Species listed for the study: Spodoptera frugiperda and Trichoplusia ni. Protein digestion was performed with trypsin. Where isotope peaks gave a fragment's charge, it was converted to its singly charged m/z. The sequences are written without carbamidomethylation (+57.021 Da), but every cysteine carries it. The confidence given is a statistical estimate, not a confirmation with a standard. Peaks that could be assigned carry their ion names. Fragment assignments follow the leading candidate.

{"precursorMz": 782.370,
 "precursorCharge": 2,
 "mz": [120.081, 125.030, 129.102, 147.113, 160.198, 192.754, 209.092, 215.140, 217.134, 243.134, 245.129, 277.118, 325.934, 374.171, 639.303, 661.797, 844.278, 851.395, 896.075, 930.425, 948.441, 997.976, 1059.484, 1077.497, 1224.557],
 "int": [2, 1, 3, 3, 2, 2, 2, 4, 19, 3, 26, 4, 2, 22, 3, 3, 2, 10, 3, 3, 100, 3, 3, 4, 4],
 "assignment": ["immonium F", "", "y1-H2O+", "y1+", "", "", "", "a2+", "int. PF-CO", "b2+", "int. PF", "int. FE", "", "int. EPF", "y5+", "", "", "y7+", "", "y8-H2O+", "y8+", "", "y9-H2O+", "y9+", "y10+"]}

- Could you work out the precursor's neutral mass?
  The m/z less the proton mass (1.00728), all multiplied by 2, is 1562.725 Da.

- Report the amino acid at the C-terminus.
  Lysine, symbol K.

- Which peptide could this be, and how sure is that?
  LEPFEPPDNSYQK
Estimated probability: 0.99
Alternative assignments: none found

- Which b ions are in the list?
  b2.

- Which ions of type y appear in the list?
  y1, y5, y7, y8, y9 and y10.

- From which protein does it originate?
  SFRICE_001244 (LOC118271247, A0A2H1V8B2, Spodoptera frugiperda), residues 88 to 100.

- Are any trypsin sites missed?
  There are none.